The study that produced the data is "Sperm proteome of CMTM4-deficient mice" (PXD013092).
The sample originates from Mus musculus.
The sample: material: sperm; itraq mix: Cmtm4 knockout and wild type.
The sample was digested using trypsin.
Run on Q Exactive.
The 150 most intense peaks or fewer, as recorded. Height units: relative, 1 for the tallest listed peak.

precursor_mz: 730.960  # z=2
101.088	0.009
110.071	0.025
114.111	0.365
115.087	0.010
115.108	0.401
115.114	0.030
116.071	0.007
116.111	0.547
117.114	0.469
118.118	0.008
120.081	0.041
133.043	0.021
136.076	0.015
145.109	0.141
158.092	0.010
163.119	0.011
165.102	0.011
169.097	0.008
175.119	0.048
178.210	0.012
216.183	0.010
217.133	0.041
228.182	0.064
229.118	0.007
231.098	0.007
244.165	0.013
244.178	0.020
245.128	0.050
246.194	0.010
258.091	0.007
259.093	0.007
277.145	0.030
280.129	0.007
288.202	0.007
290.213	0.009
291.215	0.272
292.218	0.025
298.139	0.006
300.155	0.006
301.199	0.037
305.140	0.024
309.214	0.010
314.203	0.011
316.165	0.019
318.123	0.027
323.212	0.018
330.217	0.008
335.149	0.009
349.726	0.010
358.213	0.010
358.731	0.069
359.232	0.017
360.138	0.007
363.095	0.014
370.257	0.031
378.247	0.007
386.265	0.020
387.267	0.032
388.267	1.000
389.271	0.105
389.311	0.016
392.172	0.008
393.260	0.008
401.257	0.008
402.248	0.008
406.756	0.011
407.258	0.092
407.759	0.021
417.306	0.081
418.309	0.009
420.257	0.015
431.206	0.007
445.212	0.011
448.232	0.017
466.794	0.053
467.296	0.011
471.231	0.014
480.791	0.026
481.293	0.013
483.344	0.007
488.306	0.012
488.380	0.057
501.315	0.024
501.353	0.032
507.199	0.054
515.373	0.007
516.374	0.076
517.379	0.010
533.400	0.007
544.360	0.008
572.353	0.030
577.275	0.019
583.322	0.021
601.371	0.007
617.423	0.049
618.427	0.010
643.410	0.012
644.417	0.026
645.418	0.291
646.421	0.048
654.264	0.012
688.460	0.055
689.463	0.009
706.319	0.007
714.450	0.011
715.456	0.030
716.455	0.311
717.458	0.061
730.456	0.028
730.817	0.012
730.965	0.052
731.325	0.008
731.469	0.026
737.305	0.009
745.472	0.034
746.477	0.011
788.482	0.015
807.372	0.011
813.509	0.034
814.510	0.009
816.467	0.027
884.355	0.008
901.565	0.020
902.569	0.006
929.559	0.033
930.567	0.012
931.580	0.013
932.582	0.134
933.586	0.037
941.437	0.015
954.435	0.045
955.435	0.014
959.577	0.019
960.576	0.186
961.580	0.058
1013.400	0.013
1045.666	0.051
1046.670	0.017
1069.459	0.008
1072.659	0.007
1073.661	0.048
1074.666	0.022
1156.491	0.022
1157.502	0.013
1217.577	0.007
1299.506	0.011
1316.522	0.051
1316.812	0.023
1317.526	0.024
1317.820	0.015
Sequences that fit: {"(itraq4)-K(itraq4)VEAPFIPK(itraq4)": "high, 99%"}
Mods: an iTRAQ 4-plex tag on the N-terminus, an iTRAQ 4-plex tag on K1 and an iTRAQ 4-plex tag on K9 | Chemical formula: C62[13C]9H117N14[15N]3O15 | Theoretical neutral mass: 1459.9128 Da | Bonds covered: 8 of 8 | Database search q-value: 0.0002 | Neutral mass: 1459.905 Da
Matched peaks: 388.267 (y(2)), 116.111 (tag reporter), 117.114 (tag reporter), 115.108 (tag reporter), 114.111 (tag reporter), 716.455 (b(4)), 645.418 (b(3)), 291.215 (y(1)), 960.576 (b(6)), 145.109 (cleaved tag), 932.582 (a(6)), 389.271 (y(2) 13C), 407.258 (b(5)²⁺), 417.306 (b(1)), 516.374 (b(2)), 358.731 (b(4)²⁺), 717.458 (b(4) 13C), 961.580 (b(6) 13C), 488.380 (a(2)), 688.460 (a(4)), 730.965 (p²⁺), 1045.666 (a(7)), 245.128 (PF internal), 617.423 (a(3)), 646.421 (b(3) 13C), 1073.661 (b(7)), 120.081 (imm F), 217.133 (PF-CO internal), 933.586 (a(6) 13C), 745.472 (y(5)), 813.509 (b(5)), 501.353 (y(3)), 370.257 (y(2)-H2O), 115.114 (tag reporter), 480.791 (b(6)²⁺), 731.469 (p²⁺ 13C), 292.218 (y(1) 13C), 1074.666 (b(7) 13C), 407.759 (b(5)²⁺ 13C), 316.165 (APF internal), 359.232 (b(4)²⁺ 13C), 1046.670 (a(7) 13C), 389.311 (a(1)), 481.293 (b(6)²⁺ 13C), 445.212 (EAPF internal), 746.477 (y(5) 13C), 517.379 (b(2) 13C), 349.726 (b(4)-H2O²⁺), 618.427 (a(3) 13C), 358.213 (PFI internal), 689.463 (a(4) 13C), 418.309 (b(1) 13C), 814.510 (b(5) 13C), 118.118 (tag reporter 13C), 169.097 (AP internal), 280.129 (EAP-H2O internal), 229.118 (VE internal), 483.344 (y(3)-H2O), 298.139 (EAP internal), 300.155 (VEA internal)